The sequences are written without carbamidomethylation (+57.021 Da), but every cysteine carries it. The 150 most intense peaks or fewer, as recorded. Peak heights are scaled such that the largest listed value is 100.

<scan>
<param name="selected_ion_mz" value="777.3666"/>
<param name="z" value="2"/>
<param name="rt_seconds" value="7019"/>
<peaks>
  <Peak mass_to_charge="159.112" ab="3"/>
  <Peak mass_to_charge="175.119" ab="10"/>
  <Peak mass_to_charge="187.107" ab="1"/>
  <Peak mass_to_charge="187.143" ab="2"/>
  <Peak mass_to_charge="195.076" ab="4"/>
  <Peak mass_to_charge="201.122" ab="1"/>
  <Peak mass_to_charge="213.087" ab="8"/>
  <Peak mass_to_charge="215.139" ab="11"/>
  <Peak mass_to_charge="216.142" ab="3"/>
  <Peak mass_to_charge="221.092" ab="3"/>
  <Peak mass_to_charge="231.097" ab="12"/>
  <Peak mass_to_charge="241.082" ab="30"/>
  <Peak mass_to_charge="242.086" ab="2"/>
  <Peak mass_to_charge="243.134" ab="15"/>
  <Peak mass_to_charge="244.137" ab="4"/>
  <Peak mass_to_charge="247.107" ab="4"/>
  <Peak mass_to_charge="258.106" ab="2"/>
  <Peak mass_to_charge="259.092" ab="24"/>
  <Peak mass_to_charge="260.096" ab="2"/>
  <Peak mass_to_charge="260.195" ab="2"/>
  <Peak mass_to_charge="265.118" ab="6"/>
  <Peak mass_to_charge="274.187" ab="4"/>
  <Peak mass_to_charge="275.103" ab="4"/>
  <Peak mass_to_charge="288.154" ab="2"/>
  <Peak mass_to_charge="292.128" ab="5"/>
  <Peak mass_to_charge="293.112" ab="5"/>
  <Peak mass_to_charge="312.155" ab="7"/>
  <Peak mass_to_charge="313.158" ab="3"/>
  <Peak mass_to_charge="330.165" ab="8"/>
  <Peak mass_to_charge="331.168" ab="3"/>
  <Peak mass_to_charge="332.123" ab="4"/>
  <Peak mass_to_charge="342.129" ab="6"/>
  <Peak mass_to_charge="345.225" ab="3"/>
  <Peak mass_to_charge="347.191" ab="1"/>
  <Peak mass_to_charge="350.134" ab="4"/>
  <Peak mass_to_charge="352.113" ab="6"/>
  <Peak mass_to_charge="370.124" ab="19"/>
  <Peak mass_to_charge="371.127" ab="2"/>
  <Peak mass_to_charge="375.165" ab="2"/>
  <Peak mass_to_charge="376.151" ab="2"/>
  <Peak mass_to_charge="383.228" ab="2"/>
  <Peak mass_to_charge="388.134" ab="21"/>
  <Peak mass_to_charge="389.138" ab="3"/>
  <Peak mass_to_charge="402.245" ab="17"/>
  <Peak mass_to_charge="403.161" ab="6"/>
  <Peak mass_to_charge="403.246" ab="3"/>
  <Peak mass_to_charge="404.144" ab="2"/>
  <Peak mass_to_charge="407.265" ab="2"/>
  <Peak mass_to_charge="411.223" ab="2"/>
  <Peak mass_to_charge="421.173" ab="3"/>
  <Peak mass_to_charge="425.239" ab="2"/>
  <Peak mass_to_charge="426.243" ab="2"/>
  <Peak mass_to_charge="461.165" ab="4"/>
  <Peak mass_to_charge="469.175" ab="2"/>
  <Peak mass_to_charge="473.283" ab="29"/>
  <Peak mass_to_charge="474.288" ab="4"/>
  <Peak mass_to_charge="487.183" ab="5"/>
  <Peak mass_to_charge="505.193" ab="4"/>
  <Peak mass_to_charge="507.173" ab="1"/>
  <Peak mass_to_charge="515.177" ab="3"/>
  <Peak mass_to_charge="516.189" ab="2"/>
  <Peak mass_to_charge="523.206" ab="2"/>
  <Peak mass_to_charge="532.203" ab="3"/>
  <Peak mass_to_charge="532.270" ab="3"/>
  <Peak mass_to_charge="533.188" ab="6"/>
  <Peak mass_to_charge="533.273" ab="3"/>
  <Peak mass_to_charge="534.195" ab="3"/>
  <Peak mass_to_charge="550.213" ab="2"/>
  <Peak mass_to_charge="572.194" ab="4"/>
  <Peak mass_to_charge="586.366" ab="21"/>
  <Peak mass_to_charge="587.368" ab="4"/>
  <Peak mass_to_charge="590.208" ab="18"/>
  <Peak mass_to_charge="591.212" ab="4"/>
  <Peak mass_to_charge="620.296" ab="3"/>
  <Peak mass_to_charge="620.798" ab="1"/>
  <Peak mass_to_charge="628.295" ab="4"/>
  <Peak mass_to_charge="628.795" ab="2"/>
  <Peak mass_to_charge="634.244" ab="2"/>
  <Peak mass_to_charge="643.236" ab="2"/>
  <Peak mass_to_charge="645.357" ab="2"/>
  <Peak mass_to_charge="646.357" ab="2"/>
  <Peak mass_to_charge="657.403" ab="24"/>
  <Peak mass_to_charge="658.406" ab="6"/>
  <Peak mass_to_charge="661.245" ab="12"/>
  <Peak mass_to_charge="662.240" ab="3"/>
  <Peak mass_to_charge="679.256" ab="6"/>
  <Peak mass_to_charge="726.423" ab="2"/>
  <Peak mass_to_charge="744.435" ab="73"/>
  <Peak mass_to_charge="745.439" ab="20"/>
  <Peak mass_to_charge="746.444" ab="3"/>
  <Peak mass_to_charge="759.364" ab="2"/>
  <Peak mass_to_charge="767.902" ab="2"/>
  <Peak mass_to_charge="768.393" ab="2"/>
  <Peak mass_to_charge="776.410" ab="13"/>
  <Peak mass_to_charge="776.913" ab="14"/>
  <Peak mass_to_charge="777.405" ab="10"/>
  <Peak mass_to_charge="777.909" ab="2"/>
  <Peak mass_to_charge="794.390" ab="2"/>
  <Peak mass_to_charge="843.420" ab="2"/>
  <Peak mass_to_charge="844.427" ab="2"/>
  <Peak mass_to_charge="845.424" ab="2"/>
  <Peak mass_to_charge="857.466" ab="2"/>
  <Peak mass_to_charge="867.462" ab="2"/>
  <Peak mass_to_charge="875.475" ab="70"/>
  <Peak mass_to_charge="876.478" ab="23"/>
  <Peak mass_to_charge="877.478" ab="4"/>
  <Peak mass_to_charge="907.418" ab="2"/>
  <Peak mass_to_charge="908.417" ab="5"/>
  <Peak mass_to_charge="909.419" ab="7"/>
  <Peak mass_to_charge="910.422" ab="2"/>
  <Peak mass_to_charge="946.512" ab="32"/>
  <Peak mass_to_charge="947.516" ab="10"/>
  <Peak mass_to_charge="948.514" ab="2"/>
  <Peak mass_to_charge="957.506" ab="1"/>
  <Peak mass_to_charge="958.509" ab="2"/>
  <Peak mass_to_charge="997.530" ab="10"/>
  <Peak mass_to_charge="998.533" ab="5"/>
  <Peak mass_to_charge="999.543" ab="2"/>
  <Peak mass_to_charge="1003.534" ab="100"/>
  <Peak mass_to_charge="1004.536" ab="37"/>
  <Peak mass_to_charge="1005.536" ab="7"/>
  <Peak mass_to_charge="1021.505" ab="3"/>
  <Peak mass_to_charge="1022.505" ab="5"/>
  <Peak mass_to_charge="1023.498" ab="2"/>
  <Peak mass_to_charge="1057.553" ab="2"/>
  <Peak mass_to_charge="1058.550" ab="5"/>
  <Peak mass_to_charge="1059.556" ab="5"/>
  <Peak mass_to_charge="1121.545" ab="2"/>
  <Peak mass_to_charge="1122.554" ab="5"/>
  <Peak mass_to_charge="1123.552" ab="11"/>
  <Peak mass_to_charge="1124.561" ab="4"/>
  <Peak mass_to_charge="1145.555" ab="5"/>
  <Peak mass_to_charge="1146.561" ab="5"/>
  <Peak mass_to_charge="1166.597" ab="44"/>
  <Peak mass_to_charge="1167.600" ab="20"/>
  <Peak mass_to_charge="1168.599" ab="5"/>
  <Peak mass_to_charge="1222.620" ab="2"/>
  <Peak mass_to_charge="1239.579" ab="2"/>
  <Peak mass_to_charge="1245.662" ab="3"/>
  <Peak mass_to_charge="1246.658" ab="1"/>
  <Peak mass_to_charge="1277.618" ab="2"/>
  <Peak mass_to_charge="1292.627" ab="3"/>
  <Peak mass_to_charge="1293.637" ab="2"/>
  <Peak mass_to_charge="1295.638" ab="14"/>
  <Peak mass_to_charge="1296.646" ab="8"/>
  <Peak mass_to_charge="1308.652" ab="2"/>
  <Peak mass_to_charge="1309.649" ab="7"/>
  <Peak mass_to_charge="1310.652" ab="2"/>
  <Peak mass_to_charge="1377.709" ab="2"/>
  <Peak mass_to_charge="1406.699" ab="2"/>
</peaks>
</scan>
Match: EEEYGAMSAIAGAVR (prob. 99%)
Monoisotopic mass: 1552.7192 Da; Share of listed intensity explained: 69%; Backbone bonds with an ion: 13 of 14; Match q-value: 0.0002; Termini: one end was not made by the enzyme; Order not fixed by the main ion series: none
Ion assignments:
y1	175.119
y2	274.187
y3	345.225
y4	402.245
y5	473.283
y6	586.366
y7	657.403
y8	744.435
y9	875.475
y10	946.512
y11	1003.534
y12	1166.597
y13	1295.638
b2	259.092
b3	388.134
b6	679.256
y8-H2O	726.423
y9-H2O	857.466
y13-H2O	1277.618
b2-H2O	241.082
b3-H2O	370.124
b4-H2O	533.188
b5-H2O	590.208
b6-H2O	661.245
a2	231.097
internal YG	221.092
internal EY-CO	265.118
internal EY-H2O	275.103
internal YGA	292.128
internal EY	293.112
internal EYG-H2O	332.123
internal EYG	350.134
internal EYGA	421.173
b2-H2O 13C	242.086
b2 13C	260.096
b3-H2O 13C	371.127
b3 13C	389.138
y4 13C	403.246
y5 13C	474.288
b4-H2O 13C	534.195
y6 13C	587.368
b5-H2O 13C	591.212
y7 13C	658.406
y8 13C	745.439
y8 13C2	746.444
y9 13C	876.478
y9 13C2	877.478
y10 13C	947.516
y10 13C2	948.514
y11 13C	1004.536
y11 13C2	1005.536
y12 13C	1167.600
y12 13C2	1168.599
y13 13C	1296.646

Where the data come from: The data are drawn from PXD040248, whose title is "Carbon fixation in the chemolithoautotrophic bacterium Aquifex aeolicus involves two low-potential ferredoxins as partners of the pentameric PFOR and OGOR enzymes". The sample derives from Aquifex aeolicus. Sample details: strain: VF5; material: cells; medium: SME mineral medium with thiosulfate under H2/CO2; time: late exponential phase; extract: total protein extract (5% SDS), S-Trap digestion. The peptides result from digestion with trypsin. Precursors were fragmented using HCD; instrument: Q Exactive.